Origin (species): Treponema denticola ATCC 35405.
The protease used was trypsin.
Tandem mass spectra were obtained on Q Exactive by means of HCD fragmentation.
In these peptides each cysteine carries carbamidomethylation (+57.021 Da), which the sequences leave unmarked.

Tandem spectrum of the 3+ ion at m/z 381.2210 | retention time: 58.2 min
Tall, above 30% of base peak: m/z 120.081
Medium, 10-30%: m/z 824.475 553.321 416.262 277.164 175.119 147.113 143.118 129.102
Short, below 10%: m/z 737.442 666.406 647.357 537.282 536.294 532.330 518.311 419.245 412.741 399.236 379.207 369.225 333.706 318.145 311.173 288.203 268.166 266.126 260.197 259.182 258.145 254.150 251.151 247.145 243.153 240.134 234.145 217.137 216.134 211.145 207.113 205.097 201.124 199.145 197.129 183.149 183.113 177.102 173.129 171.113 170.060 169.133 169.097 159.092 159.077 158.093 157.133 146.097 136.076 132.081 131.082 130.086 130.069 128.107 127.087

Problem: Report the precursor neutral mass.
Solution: The value is 1140.641 Da, the product of (m/z − 1.00728) and 3.

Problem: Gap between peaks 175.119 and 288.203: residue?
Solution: They sit 113.084 apart, and that matches leucine or isoleucine (L/I) (residue mass 113.084).

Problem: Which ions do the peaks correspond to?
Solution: {"120.08": "imm(F)", "131.08": "internal-SA-CO", "143.12": "internal-GL-CO", "158.09": "y1-NH3", "159.08": "internal-SA", "171.11": "internal-GL", "173.13": "internal-LS-CO", "175.12": "y1", "177.10": "a2", "183.11": "internal-LS-H2O", "201.12": "internal-LS", "205.10": "b2", "240.13": "internal-GLS-H2O", "251.15": "internal-LH", "258.15": "internal-GLS", "266.13": "internal-HQ", "277.16": "y4^2", "288.20": "y2", "333.71": "y5^2", "369.23": "y6^2", "379.21": "internal-LHQ", "399.24": "y3-NH3", "412.74": "y7^2", "416.26": "y3", "536.29": "y4-NH3", "553.32": "y4", "666.41": "y5", "737.44": "y6", "824.48": "y7"}

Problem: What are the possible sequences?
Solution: FGLSALHQLR
Conf.: 99%

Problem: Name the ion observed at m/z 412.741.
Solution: The peak at m/z 412.741 is assigned to y7^2, which represents the last 7 residues (SALHQLR), charge 2+.

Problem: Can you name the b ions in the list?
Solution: b2.

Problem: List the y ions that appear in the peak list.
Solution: y1, y2, y3, y4, y5, y6 and y7.

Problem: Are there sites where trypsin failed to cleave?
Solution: Count: 0.